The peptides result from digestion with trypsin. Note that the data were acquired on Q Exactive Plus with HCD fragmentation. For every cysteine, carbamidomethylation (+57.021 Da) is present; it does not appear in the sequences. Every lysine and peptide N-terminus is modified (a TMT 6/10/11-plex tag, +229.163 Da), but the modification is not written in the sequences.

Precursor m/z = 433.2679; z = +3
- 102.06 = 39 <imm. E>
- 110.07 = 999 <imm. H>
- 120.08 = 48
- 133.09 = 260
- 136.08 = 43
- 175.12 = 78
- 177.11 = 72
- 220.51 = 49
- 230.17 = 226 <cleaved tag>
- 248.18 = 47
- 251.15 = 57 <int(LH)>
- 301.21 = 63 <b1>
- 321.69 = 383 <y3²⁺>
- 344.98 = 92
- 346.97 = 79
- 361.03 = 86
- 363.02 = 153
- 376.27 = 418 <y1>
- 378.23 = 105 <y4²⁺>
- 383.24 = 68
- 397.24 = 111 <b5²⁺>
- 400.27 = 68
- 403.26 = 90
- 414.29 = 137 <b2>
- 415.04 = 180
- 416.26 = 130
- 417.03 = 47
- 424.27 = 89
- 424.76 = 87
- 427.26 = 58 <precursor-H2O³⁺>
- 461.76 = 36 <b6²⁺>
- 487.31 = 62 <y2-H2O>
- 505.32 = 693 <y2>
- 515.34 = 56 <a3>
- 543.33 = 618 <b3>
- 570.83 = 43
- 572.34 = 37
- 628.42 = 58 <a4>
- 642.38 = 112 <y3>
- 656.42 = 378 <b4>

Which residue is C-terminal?
Lysine (K).

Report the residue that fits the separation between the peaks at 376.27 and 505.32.
That is a gap of 129.05, so it matches glutamate (E) (residue mass 129.04).

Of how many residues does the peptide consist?
The peptide is 7 residues long.

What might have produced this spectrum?
ALELHEK (confident)

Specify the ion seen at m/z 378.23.
m/z: 378.23 | Ion: y4²⁺ | Description: the last 4 residues (LHEK), charge 2+

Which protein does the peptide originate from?
HAMP domain-containing protein (E8L03_08510, A0ABX6NED8), residues 652 to 658 (shared; other genes: 1).